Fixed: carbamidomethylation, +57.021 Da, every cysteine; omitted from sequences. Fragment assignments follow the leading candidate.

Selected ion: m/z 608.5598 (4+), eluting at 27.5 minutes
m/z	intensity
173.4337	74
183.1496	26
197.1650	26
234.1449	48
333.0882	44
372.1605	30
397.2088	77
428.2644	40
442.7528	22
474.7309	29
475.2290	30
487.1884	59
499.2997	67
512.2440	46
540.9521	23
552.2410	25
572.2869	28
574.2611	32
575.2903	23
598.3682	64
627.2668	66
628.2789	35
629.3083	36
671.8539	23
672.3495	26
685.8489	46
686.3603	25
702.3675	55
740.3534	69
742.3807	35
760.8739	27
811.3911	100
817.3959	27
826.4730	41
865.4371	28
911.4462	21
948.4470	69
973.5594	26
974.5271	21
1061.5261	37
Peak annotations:
- 234.1449: y2
- 333.0882: int. CGD
- 397.2088: y3
- 474.7309: y8²⁺
- 475.2290: y8²⁺+i
- 512.2440: y4
- 540.9521: b14³⁺
- 572.2869: b10²⁺
- 574.2611: b5
- 627.2668: y5
- 629.3083: b11²⁺
- 685.8489: b12²⁺
- 702.3675: b6
- 740.3534: y6
- 742.3807: b13²⁺
- 811.3911: y7
- 865.4371: y15²⁺
- 948.4470: y8
- 1061.5261: y9
Putative peptide: KICGDKPLACNILHALN[Deamidated]DYSK
Confidence: weak, 50%
Close rivals: KICGDKPLACNILHAIN[Deamidated]DYSK (weak, 50%)
I/L variants: identical fragment masses.

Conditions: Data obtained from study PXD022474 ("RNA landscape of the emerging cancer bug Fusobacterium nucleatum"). The sample material stems from Fusobacterium nucleatum subsp. nucleatum ATCC 23726. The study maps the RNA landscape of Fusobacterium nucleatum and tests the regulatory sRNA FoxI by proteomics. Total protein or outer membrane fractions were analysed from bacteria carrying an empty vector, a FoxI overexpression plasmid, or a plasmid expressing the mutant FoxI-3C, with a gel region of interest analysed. The sample: strain: ATCC 23726. The digest was prepared with trypsin. MS2 spectra: HCD, acquired on Orbitrap Fusion.